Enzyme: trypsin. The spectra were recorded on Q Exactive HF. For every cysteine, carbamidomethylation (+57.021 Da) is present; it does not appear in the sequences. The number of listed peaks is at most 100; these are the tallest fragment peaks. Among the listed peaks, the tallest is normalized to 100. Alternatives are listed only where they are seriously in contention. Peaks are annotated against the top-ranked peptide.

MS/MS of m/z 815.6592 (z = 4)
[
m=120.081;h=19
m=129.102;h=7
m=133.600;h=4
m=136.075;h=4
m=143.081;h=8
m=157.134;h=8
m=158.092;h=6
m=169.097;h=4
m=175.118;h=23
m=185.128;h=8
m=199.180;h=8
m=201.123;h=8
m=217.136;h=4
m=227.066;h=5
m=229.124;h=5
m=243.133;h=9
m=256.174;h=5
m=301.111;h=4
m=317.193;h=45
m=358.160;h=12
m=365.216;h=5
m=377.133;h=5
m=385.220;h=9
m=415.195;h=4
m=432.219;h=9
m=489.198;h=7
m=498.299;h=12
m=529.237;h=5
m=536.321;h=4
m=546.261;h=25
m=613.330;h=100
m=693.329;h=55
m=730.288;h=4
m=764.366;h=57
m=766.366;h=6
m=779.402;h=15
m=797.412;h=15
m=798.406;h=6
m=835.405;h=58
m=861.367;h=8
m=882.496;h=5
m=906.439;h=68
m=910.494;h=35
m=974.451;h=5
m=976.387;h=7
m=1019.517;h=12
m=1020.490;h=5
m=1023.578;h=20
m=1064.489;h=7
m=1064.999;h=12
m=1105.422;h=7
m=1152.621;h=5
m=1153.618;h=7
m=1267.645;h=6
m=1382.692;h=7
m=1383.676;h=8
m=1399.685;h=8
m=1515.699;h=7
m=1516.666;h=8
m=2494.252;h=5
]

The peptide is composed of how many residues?
It has 29 residues.

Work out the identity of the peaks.
mz,ion
120.08,b2-NH3++
143.08,int(AA)
157.13,int(IA-CO)
158.09,y1-NH3+
175.12,y1+
185.13,int(IA)
201.12,int(SL)
243.13,int(EI)
256.17,b2+
301.11,int(NDA)
317.19,y3+
358.16,int(EID)
385.22,b3+
415.20,y4-NH3+
432.22,y4+
489.20,int(MLED)
498.30,b4+
529.24,y5-NH3+
546.26,y5+
613.33,b5+
693.33,y6+
764.37,y7+
779.40,b7-H2O+
797.41,b7+
835.41,y8+
882.50,a8+
906.44,y9+
910.49,b8+
1019.52,y10+
1023.58,b9+
1152.62,b10+
1267.65,b11+
1382.69,b12+

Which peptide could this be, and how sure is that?
RVEIDPSLLEDDKEMLEDLIAAAFNDAAR (99%)